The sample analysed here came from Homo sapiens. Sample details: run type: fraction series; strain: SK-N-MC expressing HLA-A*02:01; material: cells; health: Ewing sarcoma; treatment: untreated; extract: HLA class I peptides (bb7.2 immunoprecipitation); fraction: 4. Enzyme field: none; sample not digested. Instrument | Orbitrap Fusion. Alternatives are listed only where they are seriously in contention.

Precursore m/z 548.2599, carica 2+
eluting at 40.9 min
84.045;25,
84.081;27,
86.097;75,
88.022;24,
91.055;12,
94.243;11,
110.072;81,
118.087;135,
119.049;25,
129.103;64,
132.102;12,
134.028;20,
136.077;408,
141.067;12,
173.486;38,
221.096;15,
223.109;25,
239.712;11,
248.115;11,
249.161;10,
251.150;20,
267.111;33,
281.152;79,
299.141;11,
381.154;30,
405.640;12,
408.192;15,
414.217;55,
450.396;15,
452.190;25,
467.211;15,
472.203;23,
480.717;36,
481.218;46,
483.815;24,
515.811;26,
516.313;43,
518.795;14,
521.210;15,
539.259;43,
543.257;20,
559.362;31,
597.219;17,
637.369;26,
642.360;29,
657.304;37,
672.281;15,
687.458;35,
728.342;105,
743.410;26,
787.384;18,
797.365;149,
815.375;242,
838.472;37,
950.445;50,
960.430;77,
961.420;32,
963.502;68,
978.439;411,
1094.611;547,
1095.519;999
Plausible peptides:
1) YLHENASYV - near certain
Modified residues: none
Chemical formula: C50H70N12O16
Precursor mass error: +1.8 ppm
Share of listed intensity explained: 70%
Bonds covered: 6 of 8
From protein: Protein phosphatase 1 regulatory subunit 21 (PPP1R21, Q6ZMI0)
Order not fixed by the main ion series: Y1-H3
Fragment matches:
| m/z | ion |
|---|---|
| 84.045 | imm(E-18) |
| 86.097 | imm(L/I) |
| 110.072 | imm(H) |
| 118.087 | y1 |
| 136.077 | imm(Y) |
| 249.161 | a2 |
| 251.150 | internal LH |
| 267.111 | internal HE |
| 281.152 | y2 |
| 381.154 | internal HEN |
| 408.192 | b7(2+) |
| 414.217 | b3 |
| 452.190 | internal HENA |
| 480.717 | b8-18(2+) |
| 539.259 | parent-18(2+) |
| 543.257 | b4 |
| 657.304 | b5 |
| 728.342 | b6 |
| 787.384 | a7 |
| 797.365 | b7-18 |
| 815.375 | b7 |
| 950.445 | a8 |
| 960.430 | b8-18 |
| 961.420 | b8-17 |
| 978.439 | b8 |
| 1095.519 | parent |